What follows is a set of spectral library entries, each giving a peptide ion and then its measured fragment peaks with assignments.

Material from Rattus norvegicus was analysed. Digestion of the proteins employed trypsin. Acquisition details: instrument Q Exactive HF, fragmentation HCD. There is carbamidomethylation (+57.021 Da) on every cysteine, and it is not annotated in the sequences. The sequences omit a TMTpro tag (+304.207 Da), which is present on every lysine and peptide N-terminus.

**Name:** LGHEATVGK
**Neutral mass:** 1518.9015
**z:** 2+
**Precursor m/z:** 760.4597
158.09   166 | 159.09   166 | 175.12   711 | 211.08   151 | 211.08   279 |
230.17   694 | 267.11   127 int. HE | 271.18   128 | 304.02   256 | 305.21   660 cleaved tag |
318.12   127 | 348.26   164 | 368.23   137 | 376.25   310 | 390.30   369 a1 |
418.30   612 b1 | 425.17   129 | 433.27   120 | 451.32   541 y1 | 455.18   154 |
475.32   330 b2 | 477.30   258 | 508.34   516 y2 | 584.38   275 a3 | 607.41   218 y3 |
612.38   318 b3 | 619.30   999 | 708.46   220 y4 | 713.43   190 a4 | 734.32   300 |
741.42   462 b4 | 779.49   197 y5 | 812.46   371 b5 | 895.50   244 b6-H2O | 908.54   206 y6 |
913.51   192 b6 | 994.56   125 b7-H2O | 1043.45   123 | 1362.79   201 | 1364.79   201
Probability correct: 0.99

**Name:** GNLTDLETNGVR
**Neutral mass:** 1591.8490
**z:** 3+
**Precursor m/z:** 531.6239
120.08   157 | 136.08   198 | 158.09   178 y1-NH3 | 175.12   490 y1 | 199.11   68 |
201.12   151 | 227.10   74 | 230.17   163 | 233.18   68 | 304.03   92 |
305.21   271 cleaved tag | 323.22   124 | 328.19   71 | 331.21   82 y3 | 362.24   216 b1 |
376.25   118 | 388.29   68 | 390.30   102 | 418.30   280 | 428.23   93 y4-NH3 |
433.27   133 | 445.25   110 y4 | 448.28   151 a2 | 451.32   270 | 452.28   66 |
475.28   63 | 476.28   999 b2 | 489.34   61 | 546.30   355 y5 | 561.37   174 a3 |
589.36   214 b3 | 657.33   103 y6-H2O | 675.34   277 y6 | 692.42   67 | 788.43   158 y7 |
805.44   256 b5 | 901.47   97 | 903.45   131 y8 | 905.49   107 | 906.49   116
Probability correct: 0.99

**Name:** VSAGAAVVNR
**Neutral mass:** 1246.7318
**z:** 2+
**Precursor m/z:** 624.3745
158.09   92 y1-NH3 | 175.12   513 y1 | 181.10   37 | 211.50   53 | 230.17   118 |
233.18   45 | 271.18   42 | 272.14   101 y2-NH3 | 298.18   40 | 305.21   181 cleaved tag |
332.19   44 | 340.16   54 | 358.17   67 | 376.25   53 | 376.29   95 a1 |
388.23   40 y3 | 404.28   114 b1 | 408.23   42 | 439.23   50 | 451.32   61 |
457.24   54 | 491.32   37 b2 | 507.28   71 | 524.31   999 | 585.37   429 |
619.37   70 b4 | 663.33   94 | 690.41   128 b5 | 757.43   37 y8 | 761.45   202 b6 |
844.46   122 y9 | 860.52   60 b7 | 1018.58   39 | 1069.58   43 | 1074.60   52 |
1086.60   132 | 1087.60   222 | 1090.62   144 | 1091.62   226 | 1092.62   230
Probability correct: 0.99

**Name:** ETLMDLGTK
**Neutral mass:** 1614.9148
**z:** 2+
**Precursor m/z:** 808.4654
173.15   40 | 174.15   56 | 187.14   45 int. TL-CO | 215.14   60 int. TL | 230.17   641 |
233.18   86 | 248.19   54 | 272.17   50 | 304.02   79 | 305.21   293 cleaved tag |
388.29   100 | 406.26   219 a1 | 434.26   798 b1 | 451.32   475 y1 | 461.21   41 int. TLMD |
491.28   73 | 493.31   48 | 507.31   103 a2 | 517.29   90 b2-H2O | 535.30   607 b2 |
552.37   210 y2 | 591.38   50 y3-H2O | 604.36   40 | 609.39   495 y3 | 620.39   216 a3 |
630.38   107 b3-H2O | 648.39   451 b3 | 722.47   441 y4 | 751.43   45 a4 | 779.43   236 b4 |
837.50   187 y5 | 894.46   999 b5 | 968.54   131 y6 | 979.55   44 a6 | 1007.54   148 b6 |
1064.56   117 b7 | 1081.63   45 y7 | 1182.67   68 y8 | 1458.80   119 | 1460.80   142
Probability correct: 0.99

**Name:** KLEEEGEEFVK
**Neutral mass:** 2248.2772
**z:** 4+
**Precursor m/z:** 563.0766
120.08   921 immonium F | 136.08   59 | 159.08   27 int. EG-CO | 175.12   93 | 187.07   63 int. EG |
219.15   76 | 230.17   140 | 231.11   37 | 233.18   50 | 241.08   64 |
249.12   43 | 275.70   27 y2^2+ | 304.03   36 | 305.21   117 cleaved tag | 323.22   48 |
369.26   76 b1^2+ | 388.29   56 | 404.28   30 | 425.80   76 b2^2+ | 434.26   43 |
450.32   58 | 451.32   999 y1 | 490.32   143 b3^2+ | 540.85   53 | 550.39   326 y2 |
554.35   33 | 554.85   162 b4^2+ | 605.37   43 | 619.37   144 b5^2+ | 647.38   28 |
647.88   208 b6^2+ | 697.46   55 y3 | 698.40   120 | 706.42   49 | 711.90   28 |
712.40   302 b7^2+ | 762.92   63 | 776.92   158 b8^2+ | 970.54   27 | 1268.67   29
Probability correct: 0.99

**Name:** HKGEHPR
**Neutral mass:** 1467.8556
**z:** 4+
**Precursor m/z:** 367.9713
136.08   119 | 140.08   69 | 158.09   135 y1-NH3 | 175.12   650 y1 | 193.10   46 |
205.12   68 y3^2+ | 207.14   59 | 207.64   999 | 211.64   70 | 211.65   56 |
212.14   94 | 221.10   49 | 221.64   163 b1^2+ | 230.17   422 | 235.12   66 |
248.19   66 | 254.14   41 | 255.15   207 y2-NH3 | 272.17   561 y2 | 290.20   40 |
304.03   45 | 304.21   41 | 305.21   913 cleaved tag | 306.12   74 int. GEH-H2O | 324.13   81 int. GEH |
373.21   40 | 388.29   302 | 406.26   59 | 409.23   227 y3 | 414.28   162 a1 |
425.26   36 | 434.26   122 | 442.27   200 b1 | 451.32   79 | 459.30   78 |
466.24   64 | 514.30   37 y6^2+ | 514.80   40 y6^2+ isotope | 553.27   120 | 595.29   249 y5
Probability correct: 0.99